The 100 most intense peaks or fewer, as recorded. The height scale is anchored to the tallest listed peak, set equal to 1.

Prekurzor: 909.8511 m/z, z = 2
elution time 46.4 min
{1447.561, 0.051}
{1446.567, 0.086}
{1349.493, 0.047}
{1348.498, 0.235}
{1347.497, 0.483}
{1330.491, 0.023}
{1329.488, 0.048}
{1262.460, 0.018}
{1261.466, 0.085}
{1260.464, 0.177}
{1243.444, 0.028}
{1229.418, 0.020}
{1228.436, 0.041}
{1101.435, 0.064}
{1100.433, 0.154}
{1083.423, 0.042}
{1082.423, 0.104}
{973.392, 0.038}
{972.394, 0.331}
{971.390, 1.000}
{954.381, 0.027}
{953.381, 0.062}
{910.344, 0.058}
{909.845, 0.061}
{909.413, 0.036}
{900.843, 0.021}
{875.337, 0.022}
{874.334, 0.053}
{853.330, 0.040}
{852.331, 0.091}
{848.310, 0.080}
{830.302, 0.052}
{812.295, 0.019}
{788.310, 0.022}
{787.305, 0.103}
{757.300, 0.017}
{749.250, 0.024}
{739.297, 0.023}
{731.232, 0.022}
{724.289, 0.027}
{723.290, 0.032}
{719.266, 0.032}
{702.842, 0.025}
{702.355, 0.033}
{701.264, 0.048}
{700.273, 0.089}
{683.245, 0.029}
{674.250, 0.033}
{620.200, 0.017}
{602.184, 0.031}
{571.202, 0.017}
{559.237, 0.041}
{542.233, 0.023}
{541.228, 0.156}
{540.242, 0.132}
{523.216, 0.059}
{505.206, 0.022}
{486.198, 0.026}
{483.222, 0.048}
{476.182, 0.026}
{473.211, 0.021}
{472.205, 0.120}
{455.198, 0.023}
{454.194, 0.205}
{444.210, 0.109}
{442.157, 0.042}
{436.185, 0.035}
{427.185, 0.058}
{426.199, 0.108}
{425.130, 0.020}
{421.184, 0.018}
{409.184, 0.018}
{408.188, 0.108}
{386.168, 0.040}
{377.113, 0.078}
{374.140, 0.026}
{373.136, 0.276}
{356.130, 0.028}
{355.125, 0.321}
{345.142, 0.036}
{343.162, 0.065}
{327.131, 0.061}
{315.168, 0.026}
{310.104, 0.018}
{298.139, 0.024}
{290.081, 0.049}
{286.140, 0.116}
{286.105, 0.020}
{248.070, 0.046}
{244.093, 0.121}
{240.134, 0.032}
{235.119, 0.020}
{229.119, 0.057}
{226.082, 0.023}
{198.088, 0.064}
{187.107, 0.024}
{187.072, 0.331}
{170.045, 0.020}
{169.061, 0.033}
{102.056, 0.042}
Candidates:
1) EGGEVSC[+57.0215]EPSSC[+57.0215]GPHET, 0.99
Modified residues: carbamidomethylation on C7 and carbamidomethylation on C12 | Matched intensity: 82% | Measured neutral mass: 1817.688 Da
Peak annotations: 971.39 (y9), 1347.50 (y12), 972.39 (y9 M+1), 187.07 (b2), 355.13 (b4-H2O), 373.14 (b4), 1348.50 (y12 M+1), 454.19 (b5-H2O), 1260.46 (y11), 541.23 (b6-H2O), 1100.43 (y10), 540.24 (y5), 244.09 (b3), 472.21 (b5), 286.14 (int(GEV)), 444.21 (a5), 1082.42 (y10-H2O), 787.31 (y7), 700.27 (y6), 1446.57 (y13), 1261.47 (y11 M+1), 848.31 (b8), 377.11 (int(SC[+57.0215]E)), 343.16 (int(GGEV)), 1101.44 (y10 M+1), 953.38 (y9-H2O), 909.85 (precursor 2+), 910.34 (precursor 2+ M+1), 229.12 (int(EV)), 874.33 (y8), 830.30 (b8-H2O), 1447.56 (y13 M+1), 290.08 (int(C[+57.0215]E)), 1329.49 (y12-H2O), 483.22 (y4), 1349.49 (y12 M+2), 248.07 (int(SC[+57.0215])), 102.06 (a1), 1083.42 (y10-H2O M+1), 559.24 (b6), 386.17 (y3), 973.39 (y9 M+2), 345.14 (a4), 674.25 (y12 2+), 169.06 (b2-H2O), 719.27 (b7), 356.13 (b4-H2O M+1), 954.38 (y9-H2O M+1), 486.20 (y9 2+), 476.18 (int(EVSC[+57.0215])), 374.14 (b4 M+1), 187.11 (int(VS)), 226.08 (b3-H2O), 542.23 (b6-H2O M+1), 455.20 (b5-H2O M+1), 1330.49 (y12-H2O M+1), 788.31 (y7 M+1), 875.34 (y8 M+1), 900.84 (precursor-H2O 2+), 473.21 (b5 M+1), 235.12 (int(PH)), 1262.46 (y11 M+2), 421.18 (int(GPHE))

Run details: Material from Homo sapiens was analysed. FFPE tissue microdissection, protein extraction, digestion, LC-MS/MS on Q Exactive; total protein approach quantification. Sample conditions: material: colorectal tissue, microdissected cells (FFPE); clinical group: normal mucosa. Acquired with HCD fragmentation.